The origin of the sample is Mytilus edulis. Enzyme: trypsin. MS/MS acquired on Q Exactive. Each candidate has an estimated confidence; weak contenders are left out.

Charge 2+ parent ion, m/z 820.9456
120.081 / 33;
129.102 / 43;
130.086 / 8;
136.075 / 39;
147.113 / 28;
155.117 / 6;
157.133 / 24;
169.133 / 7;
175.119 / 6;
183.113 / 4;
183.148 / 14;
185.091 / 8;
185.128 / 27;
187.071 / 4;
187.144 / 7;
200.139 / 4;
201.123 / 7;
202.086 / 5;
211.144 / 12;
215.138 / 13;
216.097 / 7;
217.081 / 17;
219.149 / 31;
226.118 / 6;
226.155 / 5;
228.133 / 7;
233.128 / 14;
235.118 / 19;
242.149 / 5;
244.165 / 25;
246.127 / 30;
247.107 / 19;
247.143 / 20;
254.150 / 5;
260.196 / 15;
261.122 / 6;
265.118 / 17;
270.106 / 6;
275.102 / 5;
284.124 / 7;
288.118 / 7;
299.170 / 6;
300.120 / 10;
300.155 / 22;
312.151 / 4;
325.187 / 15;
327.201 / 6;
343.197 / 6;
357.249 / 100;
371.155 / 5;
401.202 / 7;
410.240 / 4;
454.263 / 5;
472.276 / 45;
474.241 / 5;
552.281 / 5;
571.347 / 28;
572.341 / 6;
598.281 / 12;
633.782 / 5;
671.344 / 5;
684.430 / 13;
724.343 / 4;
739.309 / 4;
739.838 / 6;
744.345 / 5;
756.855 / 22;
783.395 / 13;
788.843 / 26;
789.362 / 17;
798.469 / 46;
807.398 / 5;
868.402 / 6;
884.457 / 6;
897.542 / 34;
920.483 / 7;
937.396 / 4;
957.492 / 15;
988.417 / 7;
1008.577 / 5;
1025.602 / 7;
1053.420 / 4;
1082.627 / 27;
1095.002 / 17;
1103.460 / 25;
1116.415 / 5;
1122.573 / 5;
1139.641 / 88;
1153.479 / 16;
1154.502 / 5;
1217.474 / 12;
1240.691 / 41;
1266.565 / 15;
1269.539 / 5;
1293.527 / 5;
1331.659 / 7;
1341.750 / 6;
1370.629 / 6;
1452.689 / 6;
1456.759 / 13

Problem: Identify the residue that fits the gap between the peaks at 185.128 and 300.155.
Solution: Observed difference: 115.027. Matching residue: aspartate (D). Residue mass: 115.027.

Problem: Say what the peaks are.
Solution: y1-18 129.10 | y1-17 130.09 | y1 147.11 | a2 157.13 | int PL-28 183.15 | b2 185.13 | int AD 187.07 | int QV-28 200.14 | int PL 211.14 | int TGG 216.10 | int DT 217.08 | int QV 228.13 | y2 260.20 | int ADT-18 270.11 | int ADT 288.12 | b3 300.16 | int VNI 327.20 | y3 357.25 | b4 401.20 | y4-18 454.26 | y4 472.28 | y5 571.35 | b7-18 598.28 | y6 684.43 | b8 744.35 | y7 798.47 | y8 897.54 | y9-17 1008.58 | y9 1025.60 | y10 1082.63 | y11 1139.64 | y12 1240.69 | y13 1341.75 | y14 1456.76

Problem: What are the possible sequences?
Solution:
#1 LADTTGGQVNIVDPLK (high, 99%)

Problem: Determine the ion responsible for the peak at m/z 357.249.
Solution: Ion y3 is the peak at m/z 357.249: the last 3 residues (PLK), charge 1+.

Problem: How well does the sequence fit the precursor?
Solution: -0.9 ppm, based on a calculated m/z of 820.9463.

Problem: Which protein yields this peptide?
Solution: VWFA domain-containing protein (MEDL_12135, A0A8S3QKY7), residues 492 to 507 (not unique: other genes encoding it, 1).

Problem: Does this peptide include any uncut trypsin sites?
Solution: No, none.